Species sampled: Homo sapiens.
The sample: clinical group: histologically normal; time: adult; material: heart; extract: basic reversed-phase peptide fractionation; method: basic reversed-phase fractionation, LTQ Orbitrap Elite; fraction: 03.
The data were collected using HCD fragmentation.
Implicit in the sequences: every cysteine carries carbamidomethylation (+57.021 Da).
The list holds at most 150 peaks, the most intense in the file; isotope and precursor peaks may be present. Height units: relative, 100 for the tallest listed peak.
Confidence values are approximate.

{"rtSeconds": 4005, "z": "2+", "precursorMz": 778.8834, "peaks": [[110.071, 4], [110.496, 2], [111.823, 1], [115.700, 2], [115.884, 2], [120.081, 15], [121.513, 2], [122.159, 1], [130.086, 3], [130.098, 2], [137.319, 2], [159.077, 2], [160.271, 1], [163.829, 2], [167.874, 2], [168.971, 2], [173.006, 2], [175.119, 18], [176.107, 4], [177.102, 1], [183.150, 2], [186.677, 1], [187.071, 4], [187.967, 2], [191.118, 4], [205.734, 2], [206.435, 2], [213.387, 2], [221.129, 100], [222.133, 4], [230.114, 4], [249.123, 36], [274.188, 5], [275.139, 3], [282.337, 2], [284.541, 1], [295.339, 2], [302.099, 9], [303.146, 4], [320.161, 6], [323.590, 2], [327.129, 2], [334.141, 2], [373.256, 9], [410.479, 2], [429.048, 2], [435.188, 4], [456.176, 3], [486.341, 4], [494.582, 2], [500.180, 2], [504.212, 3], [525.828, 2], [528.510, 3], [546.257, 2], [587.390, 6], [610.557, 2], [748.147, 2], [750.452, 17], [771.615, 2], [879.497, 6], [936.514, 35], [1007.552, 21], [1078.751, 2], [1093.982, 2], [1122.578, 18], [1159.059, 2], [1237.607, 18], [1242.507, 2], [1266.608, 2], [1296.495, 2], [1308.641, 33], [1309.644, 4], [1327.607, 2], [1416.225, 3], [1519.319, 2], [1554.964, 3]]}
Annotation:
- 221.129: a2
- 249.123: b2
- 936.514: y8
- 1308.641: y12
- 1007.552: y9
- 175.119: y1
- 1237.607: y11
- 1122.578: y10
- 750.452: y6
- 120.081: immonium F
- 302.099: int(ADD)
- 373.256: y3
- 879.497: y7
- 587.390: y5
- 320.161: b3
- 274.188: y2
- 1309.644: y12 isotope
- 187.071: int(AD)
- 435.188: b4
- 222.133: a2 isotope
- 486.341: y4
- 159.077: int(AD-CO)
- 334.141: int(FAD)
Possible peptides: {"TFADDAGEYTIVVR": 0.99}
Calculated monoisotopic mass: 1555.7518 Da
Protein: Titin (TTN, Q8WZ42)
Precursor neutral mass: 1555.752 Da
Order taken from the database: T1-F2